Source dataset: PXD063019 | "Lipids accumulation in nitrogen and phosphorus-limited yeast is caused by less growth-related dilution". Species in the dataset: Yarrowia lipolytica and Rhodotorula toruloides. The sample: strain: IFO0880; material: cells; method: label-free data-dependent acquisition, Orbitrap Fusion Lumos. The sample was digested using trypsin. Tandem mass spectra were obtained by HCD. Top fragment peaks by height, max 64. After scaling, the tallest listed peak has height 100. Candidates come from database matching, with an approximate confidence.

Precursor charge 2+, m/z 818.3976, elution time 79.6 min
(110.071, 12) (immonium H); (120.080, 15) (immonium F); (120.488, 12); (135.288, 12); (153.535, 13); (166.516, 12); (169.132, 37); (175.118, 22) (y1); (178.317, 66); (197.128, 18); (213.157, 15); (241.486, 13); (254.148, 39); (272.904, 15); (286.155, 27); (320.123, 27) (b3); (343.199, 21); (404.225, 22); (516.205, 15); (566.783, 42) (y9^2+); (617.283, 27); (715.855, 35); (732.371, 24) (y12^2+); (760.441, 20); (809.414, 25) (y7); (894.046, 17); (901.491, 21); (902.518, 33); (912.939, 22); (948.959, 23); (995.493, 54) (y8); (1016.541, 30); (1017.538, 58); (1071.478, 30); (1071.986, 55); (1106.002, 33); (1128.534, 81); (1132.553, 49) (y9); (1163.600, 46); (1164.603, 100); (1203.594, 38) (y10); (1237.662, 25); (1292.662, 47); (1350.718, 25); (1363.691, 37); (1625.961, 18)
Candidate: GDFLAHWTELSGFR, probability 99%
Modified residues: none
Mass error: -2.1 ppm
Observed mass: 1634.781 Da
Apparently also in the isolation window: ATVAQFDAAELITQR/2 at m/z 817.43, with 343.199 (b4), 404.225 (y3), 1016.541 (y9), 1163.600 (y10)